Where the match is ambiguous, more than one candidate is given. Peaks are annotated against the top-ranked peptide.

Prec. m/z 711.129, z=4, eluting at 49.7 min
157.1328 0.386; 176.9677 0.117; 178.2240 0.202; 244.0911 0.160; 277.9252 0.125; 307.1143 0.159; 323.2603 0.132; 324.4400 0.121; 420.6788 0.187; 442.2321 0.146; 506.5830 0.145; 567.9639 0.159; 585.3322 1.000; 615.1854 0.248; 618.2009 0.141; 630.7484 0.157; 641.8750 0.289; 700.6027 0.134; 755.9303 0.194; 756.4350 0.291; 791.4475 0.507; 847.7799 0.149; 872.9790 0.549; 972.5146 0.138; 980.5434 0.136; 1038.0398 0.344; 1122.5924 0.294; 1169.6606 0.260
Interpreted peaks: 1169.6606 [y10], 585.3322 [y10++], 641.8750 [y11++], 755.9303 [y13++], 791.4475 [y14++], 872.9790 [y15++], 1122.5924 [y20++], 157.1328 [a2], 244.0911 [internal-DQ], 756.4350 [y13++ iso1]
Peptide matches:
* AIADQVGIDDVYAEVLPQDKADVIKR, 60%
Observed mass: 2840.487 Da

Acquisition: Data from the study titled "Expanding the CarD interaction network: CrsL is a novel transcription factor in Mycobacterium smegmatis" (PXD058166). The sample derives from Mycolicibacterium smegmatis. Recorded for this sample: material: cells; genotype: wild type (untagged); time: stationary phase (24 h); medium: Middlebrook 7H9 with 0.2% glycerol and 0.05% Tween 80; extract: anti-FLAG immunoprecipitation eluate. The digesting enzyme was trypsin. Setup: Orbitrap Fusion Lumos, HCD.